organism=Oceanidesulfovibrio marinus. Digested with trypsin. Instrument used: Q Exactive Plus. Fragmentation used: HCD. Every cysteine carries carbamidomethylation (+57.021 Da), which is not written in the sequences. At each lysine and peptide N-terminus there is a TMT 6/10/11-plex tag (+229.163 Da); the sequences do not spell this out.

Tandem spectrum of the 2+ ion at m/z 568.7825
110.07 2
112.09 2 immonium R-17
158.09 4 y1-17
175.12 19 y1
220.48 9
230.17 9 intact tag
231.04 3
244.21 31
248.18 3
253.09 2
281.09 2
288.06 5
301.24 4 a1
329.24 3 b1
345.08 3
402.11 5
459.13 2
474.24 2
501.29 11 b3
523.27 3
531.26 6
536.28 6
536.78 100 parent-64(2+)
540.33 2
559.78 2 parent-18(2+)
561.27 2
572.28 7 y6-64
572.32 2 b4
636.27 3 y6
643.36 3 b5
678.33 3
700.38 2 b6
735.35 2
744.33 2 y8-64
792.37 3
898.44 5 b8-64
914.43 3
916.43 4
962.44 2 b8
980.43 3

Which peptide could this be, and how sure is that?
VGDAAGM[Oxidation]DR
Match probability: 99%

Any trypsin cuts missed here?
The peptide contains none.